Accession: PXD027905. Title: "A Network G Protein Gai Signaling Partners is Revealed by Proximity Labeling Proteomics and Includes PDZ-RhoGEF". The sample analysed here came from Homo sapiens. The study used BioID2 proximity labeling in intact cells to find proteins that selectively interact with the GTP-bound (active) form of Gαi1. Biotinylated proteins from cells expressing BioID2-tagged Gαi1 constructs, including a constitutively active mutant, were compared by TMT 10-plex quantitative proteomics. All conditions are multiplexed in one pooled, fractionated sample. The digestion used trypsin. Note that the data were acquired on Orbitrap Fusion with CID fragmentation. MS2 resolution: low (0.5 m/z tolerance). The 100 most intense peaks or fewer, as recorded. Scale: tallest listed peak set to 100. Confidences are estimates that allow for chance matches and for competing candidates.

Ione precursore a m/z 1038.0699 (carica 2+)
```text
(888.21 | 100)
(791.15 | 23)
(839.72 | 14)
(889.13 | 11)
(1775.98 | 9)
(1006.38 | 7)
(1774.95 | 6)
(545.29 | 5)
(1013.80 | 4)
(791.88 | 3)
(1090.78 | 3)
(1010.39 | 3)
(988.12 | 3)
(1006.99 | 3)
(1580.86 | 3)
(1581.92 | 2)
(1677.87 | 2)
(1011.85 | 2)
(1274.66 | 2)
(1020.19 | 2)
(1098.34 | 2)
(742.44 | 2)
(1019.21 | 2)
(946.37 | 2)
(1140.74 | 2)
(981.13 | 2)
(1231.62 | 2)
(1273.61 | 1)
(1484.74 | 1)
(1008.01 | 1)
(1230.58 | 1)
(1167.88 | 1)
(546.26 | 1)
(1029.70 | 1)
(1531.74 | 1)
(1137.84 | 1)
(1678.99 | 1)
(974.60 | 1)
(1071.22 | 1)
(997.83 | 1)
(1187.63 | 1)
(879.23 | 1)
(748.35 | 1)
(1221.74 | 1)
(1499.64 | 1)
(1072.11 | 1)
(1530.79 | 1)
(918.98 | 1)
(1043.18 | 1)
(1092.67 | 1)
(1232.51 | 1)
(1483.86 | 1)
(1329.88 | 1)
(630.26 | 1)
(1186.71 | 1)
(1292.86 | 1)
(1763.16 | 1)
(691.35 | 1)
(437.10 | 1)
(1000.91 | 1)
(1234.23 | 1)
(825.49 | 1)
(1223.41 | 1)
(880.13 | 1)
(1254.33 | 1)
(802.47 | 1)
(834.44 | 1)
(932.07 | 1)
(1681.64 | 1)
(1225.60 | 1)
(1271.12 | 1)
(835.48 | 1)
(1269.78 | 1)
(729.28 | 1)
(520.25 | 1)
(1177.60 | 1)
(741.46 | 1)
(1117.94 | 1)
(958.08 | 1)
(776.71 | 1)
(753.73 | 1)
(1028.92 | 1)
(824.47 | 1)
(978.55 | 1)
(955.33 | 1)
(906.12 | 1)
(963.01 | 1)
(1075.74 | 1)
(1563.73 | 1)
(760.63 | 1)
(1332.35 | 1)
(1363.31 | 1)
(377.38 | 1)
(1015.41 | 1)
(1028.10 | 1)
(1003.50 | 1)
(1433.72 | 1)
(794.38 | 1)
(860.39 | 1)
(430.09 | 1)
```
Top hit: (tmt)-APPPPISPTQLSDVSSPR
Conf.: 90%
Runners-up: none
Mods: a TMT 6/10/11-plex tag on the N-terminus
Molecular formula: C89[13C]4H152N23[15N]O29
Precursor error: -0.4 ppm
Matched intensity: 58%
Protein's organism: Homo sapiens
Neutral mass: 2074.125 Da
Order taken from the database: P4-D13, V14-R18
Interpreted peaks: 545.29 is y5, 1580.86 is y15, 791.15 is y15^2, 1677.87 is y16, 839.72 is y16^2, 1774.95 is y17, 888.21 is y17^2, 1775.98 is a16, 546.26 is y5 M+1, 1581.92 is y15 M+1, 1678.99 is y16 M+1